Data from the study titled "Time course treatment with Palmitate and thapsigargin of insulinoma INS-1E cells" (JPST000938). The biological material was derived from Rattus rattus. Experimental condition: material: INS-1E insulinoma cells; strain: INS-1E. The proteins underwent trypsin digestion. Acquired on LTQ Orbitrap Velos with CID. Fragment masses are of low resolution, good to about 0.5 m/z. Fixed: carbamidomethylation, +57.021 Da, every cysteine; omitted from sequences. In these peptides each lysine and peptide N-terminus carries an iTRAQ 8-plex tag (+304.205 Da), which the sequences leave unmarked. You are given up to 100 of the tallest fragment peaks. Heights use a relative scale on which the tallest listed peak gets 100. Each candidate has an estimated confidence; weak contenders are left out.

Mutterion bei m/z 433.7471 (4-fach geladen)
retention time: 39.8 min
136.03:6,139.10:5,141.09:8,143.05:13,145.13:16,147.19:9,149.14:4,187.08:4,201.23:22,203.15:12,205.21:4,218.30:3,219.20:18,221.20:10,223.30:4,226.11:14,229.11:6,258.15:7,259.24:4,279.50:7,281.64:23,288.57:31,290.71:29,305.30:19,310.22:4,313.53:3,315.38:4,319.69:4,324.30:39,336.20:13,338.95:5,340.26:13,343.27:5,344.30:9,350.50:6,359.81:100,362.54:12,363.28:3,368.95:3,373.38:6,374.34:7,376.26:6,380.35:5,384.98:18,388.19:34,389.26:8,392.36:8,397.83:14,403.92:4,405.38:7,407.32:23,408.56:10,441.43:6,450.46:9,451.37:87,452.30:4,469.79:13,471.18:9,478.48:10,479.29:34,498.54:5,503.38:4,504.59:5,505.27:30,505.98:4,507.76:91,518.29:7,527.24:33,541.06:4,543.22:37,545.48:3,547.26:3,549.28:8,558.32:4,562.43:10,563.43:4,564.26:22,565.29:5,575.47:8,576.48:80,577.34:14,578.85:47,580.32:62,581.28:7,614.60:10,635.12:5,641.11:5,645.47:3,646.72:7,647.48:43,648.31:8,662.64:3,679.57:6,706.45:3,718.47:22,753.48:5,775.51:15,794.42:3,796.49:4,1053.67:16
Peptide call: SLAAAGYDVEK
Conf.: 0.99
Next best: -
Modifications: only the fixed ones
Cleavages seen: 10 of 10
Protein match: Histone H1.1 (H1-1, D4A3K5)
Position in protein: 67-77
Order not fixed by the main ion series: none
Ions assigned: 359.81 (b(5)^2+); 507.76 (y(6)^2+); 451.37 (y(1)); 576.48 (b(3)); 580.32 (y(2)); 578.85 (y(8)^2+); 647.48 (b(4)); 324.30 (b(4)^2+); 543.22 (y(7)^2+); 479.29 (y(5)^2+); 388.19 (b(6)^2+); 527.24 (b(8)^2+); 505.27 (b(2)); 290.71 (y(2)^2+); 718.47 (b(5)); 1053.67 (b(8)); 775.51 (b(6)); 226.11 (y(1)^2+); 577.34 (b(3) iso1); 397.83 (y(4)^2+); 469.79 (b(7)^2+); 340.26 (y(3)^2+); 562.43 (y(2)-18); 614.60 (y(9)^2+); 648.31 (b(4) iso1); 392.36 (b(1)); 581.28 (y(2) iso1); 679.57 (y(3)); 136.03 (imm. Y); 452.30 (y(1) iso1); 794.42 (y(4))